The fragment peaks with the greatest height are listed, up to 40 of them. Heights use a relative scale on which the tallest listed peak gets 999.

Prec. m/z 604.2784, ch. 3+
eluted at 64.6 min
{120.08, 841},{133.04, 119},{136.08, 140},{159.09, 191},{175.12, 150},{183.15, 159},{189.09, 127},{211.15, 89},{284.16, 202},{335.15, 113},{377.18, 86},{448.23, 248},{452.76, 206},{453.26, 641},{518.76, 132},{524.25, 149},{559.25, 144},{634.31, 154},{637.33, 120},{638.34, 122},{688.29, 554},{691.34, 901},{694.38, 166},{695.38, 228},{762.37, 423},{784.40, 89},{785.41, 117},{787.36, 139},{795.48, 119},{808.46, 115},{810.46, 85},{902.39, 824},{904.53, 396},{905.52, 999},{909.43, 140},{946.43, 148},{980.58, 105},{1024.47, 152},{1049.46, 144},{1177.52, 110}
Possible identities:
#1 RSEGEEVDFAGWLC(cam)R, confident, 99%
Calculated monoisotopic mass: 1809.8104 Da; Mass error: +1.6 ppm; Bonds covered: 10 of 14; Protein match: Dual specificity mitogen-activated protein kinase kinase 2 (Map2k2, Q63932); Protein positions: 372-386; Taxon: Mus musculus
Annotation: y5 (691.34); immonium F (120.08); b8 (902.39); b6 (688.29); y6 (762.37); y3 (448.23); immonium W (159.09); y4 (634.31); y8 (1024.47); y1 (175.12); b9 (1049.46); b5 (559.25); b7 (787.36); immonium C(cam) (133.04); y2 (335.15); b11 (1177.52)
Probable second peptide in the scan: EMC(cam)FLFSDR, 2+, precursor 602.76. Ions: y3 (377.18); y4 (524.25); y5 (637.33); y6 (784.40)

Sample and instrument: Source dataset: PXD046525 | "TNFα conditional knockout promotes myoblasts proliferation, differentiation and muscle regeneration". Sample source (organism): Mus musculus. The study asks how loss of TNFα in muscle affects myoblast differentiation and which proteins in the TNFα pathway change. Primary myoblasts from floxed control and TNFα conditional knockout mice were differentiated for 2 days, and their nuclear and cytoplasmic proteins were profiled separately. Sample details: material: primary myoblasts; genotype: floxed control (Tnf flox); time: 2 days differentiation; extract: cytoplasmic protein fraction. The peptides come from proteins digested with trypsin. Fragmentation by HCD; spectra measured on Orbitrap Exploris 480.